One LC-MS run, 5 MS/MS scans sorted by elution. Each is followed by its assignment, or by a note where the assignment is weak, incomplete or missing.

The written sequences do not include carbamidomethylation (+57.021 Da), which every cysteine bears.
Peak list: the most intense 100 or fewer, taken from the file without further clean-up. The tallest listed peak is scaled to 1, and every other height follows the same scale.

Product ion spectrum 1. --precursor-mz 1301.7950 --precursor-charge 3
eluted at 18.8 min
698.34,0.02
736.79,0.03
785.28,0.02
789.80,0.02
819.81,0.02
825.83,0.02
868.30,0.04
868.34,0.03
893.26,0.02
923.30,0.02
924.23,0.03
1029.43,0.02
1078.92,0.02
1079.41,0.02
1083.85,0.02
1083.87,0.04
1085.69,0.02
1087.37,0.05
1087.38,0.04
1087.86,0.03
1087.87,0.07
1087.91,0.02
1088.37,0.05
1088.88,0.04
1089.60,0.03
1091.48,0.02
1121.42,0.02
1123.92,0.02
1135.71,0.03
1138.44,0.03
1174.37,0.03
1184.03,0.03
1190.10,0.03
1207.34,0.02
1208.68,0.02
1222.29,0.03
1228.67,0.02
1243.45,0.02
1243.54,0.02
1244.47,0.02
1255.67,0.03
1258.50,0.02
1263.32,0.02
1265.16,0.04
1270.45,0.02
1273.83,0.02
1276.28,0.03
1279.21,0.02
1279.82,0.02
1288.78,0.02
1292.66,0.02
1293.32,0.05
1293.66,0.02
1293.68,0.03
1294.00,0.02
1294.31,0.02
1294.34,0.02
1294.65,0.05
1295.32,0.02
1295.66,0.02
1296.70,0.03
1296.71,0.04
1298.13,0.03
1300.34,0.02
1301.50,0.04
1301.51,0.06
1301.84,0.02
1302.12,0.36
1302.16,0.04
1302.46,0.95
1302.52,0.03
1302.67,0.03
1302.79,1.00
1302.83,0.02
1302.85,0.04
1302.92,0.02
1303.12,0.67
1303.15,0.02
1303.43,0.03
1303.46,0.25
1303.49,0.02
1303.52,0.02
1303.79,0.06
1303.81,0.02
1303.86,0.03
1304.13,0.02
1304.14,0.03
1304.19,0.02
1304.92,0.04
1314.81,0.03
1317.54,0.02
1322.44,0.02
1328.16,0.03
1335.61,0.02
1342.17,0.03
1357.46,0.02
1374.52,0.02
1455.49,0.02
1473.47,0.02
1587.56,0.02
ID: no reliable match

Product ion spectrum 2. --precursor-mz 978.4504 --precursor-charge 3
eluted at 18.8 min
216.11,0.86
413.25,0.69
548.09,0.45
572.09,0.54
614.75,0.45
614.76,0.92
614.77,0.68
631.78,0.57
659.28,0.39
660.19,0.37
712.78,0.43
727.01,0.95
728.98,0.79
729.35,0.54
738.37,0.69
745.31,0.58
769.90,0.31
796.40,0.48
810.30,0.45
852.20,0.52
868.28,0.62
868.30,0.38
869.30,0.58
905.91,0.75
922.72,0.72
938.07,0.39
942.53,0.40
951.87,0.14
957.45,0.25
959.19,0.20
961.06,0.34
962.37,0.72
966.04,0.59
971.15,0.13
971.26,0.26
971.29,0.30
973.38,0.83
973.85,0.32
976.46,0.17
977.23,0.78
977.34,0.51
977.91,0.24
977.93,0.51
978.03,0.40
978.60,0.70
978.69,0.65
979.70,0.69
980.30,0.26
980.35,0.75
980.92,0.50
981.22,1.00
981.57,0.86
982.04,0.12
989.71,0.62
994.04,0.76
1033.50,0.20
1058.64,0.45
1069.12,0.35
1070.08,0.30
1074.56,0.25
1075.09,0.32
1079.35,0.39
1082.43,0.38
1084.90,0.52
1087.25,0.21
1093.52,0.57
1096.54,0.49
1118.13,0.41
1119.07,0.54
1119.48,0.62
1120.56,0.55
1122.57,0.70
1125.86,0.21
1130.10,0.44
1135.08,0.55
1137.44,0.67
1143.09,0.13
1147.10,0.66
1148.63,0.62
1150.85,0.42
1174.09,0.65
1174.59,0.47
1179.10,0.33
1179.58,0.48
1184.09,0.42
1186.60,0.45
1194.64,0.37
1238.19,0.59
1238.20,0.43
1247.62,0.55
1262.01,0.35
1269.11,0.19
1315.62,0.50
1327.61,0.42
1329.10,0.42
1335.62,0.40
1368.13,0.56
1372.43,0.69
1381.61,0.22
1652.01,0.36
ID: not identified

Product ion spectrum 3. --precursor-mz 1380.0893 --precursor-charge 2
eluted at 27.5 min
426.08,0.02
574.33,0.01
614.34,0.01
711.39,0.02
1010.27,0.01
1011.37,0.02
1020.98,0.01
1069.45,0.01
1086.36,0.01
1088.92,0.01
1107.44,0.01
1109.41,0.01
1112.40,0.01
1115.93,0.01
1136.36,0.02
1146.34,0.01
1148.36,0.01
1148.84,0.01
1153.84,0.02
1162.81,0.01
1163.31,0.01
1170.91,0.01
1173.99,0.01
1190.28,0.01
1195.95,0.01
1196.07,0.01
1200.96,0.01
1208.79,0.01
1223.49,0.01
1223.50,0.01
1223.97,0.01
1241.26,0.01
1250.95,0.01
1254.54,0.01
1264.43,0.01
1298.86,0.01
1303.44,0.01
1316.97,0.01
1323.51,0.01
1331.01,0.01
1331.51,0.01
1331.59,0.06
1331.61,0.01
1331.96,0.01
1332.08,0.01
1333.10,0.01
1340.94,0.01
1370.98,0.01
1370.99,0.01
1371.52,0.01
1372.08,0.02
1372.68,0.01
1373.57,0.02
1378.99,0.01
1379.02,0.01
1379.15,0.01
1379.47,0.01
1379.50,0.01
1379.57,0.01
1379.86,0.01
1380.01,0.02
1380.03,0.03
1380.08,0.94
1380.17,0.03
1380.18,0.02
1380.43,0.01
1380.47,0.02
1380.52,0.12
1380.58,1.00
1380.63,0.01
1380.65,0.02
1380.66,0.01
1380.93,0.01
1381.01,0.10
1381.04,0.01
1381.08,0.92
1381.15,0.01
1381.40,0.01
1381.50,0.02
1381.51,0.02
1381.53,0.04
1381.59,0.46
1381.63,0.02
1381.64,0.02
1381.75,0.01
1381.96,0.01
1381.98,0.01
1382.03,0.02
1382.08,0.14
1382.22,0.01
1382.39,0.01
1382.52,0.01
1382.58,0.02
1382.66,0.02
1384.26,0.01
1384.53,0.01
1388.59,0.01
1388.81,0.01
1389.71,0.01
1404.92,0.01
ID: none found

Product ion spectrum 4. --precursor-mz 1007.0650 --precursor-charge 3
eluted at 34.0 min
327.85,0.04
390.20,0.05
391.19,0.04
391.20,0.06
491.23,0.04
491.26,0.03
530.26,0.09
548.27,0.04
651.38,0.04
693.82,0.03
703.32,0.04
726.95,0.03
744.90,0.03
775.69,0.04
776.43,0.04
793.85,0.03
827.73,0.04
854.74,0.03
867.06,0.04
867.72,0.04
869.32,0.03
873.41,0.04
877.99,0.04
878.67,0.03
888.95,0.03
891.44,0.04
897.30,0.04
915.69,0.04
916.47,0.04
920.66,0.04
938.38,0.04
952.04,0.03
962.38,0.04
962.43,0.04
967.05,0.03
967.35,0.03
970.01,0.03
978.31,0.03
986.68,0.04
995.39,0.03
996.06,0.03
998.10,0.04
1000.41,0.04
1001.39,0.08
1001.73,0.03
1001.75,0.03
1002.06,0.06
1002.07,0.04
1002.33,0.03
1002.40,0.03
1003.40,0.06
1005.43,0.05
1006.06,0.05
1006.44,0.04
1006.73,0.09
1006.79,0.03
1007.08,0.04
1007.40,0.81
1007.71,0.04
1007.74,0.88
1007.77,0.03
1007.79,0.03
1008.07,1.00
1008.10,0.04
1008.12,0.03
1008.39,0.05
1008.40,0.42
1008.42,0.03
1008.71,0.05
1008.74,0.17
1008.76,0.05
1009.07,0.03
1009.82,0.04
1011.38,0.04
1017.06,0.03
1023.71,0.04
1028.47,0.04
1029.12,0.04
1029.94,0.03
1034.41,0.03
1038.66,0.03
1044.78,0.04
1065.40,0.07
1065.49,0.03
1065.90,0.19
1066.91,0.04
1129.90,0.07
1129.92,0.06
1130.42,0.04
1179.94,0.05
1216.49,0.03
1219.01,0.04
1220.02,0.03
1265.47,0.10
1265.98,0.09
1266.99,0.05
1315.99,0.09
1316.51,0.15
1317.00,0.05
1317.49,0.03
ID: no peptide assigned

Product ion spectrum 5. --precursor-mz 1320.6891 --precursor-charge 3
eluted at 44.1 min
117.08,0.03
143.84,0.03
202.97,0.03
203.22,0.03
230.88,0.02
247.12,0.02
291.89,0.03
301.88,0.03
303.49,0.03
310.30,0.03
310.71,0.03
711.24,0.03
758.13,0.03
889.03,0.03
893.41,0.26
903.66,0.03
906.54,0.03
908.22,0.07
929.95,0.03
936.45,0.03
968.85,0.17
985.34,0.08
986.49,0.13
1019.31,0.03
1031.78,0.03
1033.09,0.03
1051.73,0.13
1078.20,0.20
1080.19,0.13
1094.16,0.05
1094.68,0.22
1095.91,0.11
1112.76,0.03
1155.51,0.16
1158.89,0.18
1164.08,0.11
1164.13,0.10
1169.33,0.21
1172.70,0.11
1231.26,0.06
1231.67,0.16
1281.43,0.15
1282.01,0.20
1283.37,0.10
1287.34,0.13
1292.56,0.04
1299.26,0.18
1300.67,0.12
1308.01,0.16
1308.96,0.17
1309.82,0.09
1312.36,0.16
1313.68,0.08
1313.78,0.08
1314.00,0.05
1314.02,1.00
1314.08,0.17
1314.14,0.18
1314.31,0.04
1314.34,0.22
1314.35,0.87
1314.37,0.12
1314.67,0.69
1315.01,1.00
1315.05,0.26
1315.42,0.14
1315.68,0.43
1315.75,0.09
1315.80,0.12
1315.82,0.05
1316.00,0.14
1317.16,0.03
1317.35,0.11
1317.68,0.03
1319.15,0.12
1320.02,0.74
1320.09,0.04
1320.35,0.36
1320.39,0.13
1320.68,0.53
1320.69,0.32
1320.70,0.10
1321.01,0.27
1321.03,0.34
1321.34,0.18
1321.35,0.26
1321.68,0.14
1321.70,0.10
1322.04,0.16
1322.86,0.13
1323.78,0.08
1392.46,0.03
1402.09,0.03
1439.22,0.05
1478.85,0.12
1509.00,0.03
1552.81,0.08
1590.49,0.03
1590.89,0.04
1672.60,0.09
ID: no peptide assigned

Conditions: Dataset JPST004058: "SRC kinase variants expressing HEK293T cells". Organism of origin: Homo sapiens. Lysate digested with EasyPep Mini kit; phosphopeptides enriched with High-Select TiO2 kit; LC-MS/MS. Recorded for this sample: strain: HEK293T; material: cell lysate; extract: TiO2 phosphopeptide enrichment; genotype: GFP only (control). Proteins were digested with trypsin.